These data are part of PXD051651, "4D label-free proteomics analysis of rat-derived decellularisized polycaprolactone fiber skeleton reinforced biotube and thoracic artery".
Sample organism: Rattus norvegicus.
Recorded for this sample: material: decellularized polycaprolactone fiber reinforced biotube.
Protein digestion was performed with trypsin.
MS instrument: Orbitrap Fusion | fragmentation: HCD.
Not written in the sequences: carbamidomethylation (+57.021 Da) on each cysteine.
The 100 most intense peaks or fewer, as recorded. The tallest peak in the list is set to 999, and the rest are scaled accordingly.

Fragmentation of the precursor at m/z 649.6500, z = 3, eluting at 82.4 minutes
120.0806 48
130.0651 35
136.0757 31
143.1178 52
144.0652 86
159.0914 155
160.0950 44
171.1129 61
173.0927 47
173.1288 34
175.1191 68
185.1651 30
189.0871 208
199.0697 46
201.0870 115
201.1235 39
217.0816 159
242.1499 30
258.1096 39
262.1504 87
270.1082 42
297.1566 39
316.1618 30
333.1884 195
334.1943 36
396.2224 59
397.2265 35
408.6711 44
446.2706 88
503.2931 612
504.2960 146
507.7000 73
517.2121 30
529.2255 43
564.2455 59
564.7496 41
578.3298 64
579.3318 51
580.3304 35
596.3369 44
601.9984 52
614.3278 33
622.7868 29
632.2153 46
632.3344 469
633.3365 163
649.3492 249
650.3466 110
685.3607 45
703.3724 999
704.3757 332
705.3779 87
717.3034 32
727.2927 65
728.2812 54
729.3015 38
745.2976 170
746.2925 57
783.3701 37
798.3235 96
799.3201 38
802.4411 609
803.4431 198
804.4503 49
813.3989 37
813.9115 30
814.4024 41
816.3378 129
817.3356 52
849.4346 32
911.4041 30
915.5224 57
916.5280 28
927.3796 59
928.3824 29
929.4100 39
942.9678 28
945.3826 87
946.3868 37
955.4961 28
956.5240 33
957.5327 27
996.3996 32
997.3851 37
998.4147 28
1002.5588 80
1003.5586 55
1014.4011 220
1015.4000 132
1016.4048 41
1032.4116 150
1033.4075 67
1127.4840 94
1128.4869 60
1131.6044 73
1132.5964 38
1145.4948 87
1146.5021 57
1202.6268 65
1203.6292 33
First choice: DTN(deam)GENIAESLVAEGLASR
Match confidence: very likely, 95%
Formula: C79H131N23O34; Calculated monoisotopic mass: 1945.9229 Da; Precursor mass error: +2.7 ppm; Explained intensity: 77%; Bond coverage: 14 of 18; Measured neutral mass: 1945.928 Da
Identified fragments:
mz,ion
143.1178,int(VA-CO)
171.1129,int(VA)
173.0927,int(AE-CO)
173.1288,int(SL-CO)
175.1191,y1+
189.0871,a2+
199.0697,b2-H2O+
201.0870,int(AE)
201.1235,int(SL)
217.0816,b2+
242.1499,int(GLA)
258.1096,int(AEG)
262.1504,y2+
316.1618,y3-NH3+
333.1884,y3+
334.1943,y3+ iso1
446.2706,y4+
503.2931,y5+
504.2960,y5+ iso1
614.3278,y6-H2O+
632.2153,b6+
632.3344,y6+
633.3365,y6+ iso1
685.3607,y7-H2O+
703.3724,y7+
704.3757,y7+ iso1
705.3779,y7+ iso2
717.3034,a7+
727.2927,b7-H2O+
728.2812,b7-NH3+
745.2976,b7+
798.3235,b8-H2O+
799.3201,b8-H2O+ iso1
802.4411,y8+
803.4431,y8+ iso1
804.4503,y8+ iso2
816.3378,b8+
817.3356,b8+ iso1
915.5224,y9+
916.5280,y9+ iso1
927.3796,b9-H2O+
928.3824,b9-H2O+ iso1
945.3826,b9+
946.3868,b9+ iso1
1002.5588,y10+
1003.5586,y10+ iso1
1014.4011,b10-H2O+
1015.4000,b10-H2O+ iso1
1016.4048,b10-H2O+ iso2
1032.4116,b10+
1033.4075,b10+ iso1
1127.4840,b11-H2O+
1128.4869,b11-H2O+ iso1
1131.6044,y11+
1145.4948,b11+
1146.5021,b11+ iso1
1202.6268,y12+
1203.6292,y12+ iso1